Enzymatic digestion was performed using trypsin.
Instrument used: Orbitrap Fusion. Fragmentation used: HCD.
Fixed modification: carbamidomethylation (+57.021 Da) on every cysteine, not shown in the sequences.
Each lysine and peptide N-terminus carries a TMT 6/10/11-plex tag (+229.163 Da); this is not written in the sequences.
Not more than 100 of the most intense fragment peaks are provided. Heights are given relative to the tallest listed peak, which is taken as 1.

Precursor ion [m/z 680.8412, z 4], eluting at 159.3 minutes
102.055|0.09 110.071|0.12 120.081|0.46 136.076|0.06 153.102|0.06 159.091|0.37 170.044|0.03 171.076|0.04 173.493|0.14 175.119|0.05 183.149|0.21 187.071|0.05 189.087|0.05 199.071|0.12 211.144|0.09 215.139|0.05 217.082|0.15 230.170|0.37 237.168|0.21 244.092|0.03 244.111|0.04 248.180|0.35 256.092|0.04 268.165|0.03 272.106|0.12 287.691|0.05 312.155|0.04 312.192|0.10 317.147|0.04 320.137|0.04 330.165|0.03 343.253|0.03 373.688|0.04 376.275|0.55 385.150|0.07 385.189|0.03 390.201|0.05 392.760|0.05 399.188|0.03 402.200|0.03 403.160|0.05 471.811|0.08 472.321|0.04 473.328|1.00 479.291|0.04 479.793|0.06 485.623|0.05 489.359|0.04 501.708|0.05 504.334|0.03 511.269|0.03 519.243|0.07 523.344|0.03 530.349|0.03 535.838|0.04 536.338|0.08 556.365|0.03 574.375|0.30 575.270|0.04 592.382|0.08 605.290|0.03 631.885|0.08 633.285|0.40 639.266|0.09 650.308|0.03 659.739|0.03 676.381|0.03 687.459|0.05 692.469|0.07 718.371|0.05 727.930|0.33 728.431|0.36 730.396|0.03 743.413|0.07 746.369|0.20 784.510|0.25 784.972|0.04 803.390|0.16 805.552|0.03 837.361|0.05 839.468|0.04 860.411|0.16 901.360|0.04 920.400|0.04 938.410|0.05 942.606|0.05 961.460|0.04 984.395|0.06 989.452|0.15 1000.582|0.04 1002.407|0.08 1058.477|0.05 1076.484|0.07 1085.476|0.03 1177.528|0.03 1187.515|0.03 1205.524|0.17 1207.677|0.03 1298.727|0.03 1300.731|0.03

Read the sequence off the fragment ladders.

The precursor at m/z 680.8412 with charge 4+ has a neutral mass of 2719.336 Da.

y ions read from the C-terminal end; the starting point is water plus a proton (19.018):
y1 376.275: +357.257 = K(+229.16)
y2 473.328: +97.053 = P
y3 574.375: +101.047 = T
y4 687.459: +113.084 = L/I
y5 784.510: +97.051 = P
y7 1000.582: +216.072 = possibly D + T, or E + S (order not shown)
Remaining mass between the last y ion and MH+: 1719.76 = a stretch of undetermined residues

b ions: N-terminus first, starting mass one proton (1.007):
b1 390.201: +389.194 = C(+57.02) with the terminal +229.16
b2 519.243: +129.042 = E
b3 633.285: +114.042 = N
b4 746.369: +113.084 = L/I
b5 803.390: +57.021 = G
b6 860.411: +57.021 = G
b7 989.452: +129.041 = E
b8 1076.484: +87.032 = S
b9 1205.524: +129.040 = E

From b 1205.524, y 1000.582 and the neutral mass: 515.24 = a stretch of undetermined residues

Putting the steps together: CENLGGESE{515.24}{216.072}PLTPK. This is not a full sequence. Mass does not tell L from I, so L stands for either.

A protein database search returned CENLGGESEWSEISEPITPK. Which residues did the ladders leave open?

WSEI weighs 515.238, for the gap of 515.24.
SE weighs 216.075, for the gap of 216.072.
The whole peptide comes to 2719.342 Da, against 2719.336 measured.

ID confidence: 99%
Ions assigned: 376.275 -> y1+ | 473.328 -> y2+ | 237.168 -> y2++ | 574.375 -> y3+ | 287.691 -> y3++ | 687.459 -> y4+ | 784.510 -> y5+ | 392.760 -> y5++ | 1000.582 -> y7+ | 390.201 -> b1+ | 519.243 -> b2+ | 633.285 -> b3+ | 746.369 -> b4+ | 803.390 -> b5+ | 860.411 -> b6+ | 989.452 -> b7+ | 1076.484 -> b8+ | 1205.524 -> b9+ | 556.365 -> y3-H2O+ | 1058.477 -> b8-H2O+ | 1187.515 -> b9-H2O+ | 605.290 -> a3+ | 718.371 -> a4+ | 961.460 -> a7+ | 1177.528 -> a9+ | 183.149 -> int PI-CO | 187.071 -> int GE | 189.087 -> int ES-CO | 199.071 -> int ES-H2O | 211.144 -> int PI | 215.139 -> int IT | 217.082 -> int ES | 244.092 -> int EN | 312.155 -> int SEI-H2O | 312.192 -> int PIT | 330.165 -> int SEI | 385.150 -> int SEW-H2O | 403.160 -> int SEW | 102.055 -> imm. E | 159.091 -> imm. W | 230.170 -> whole tag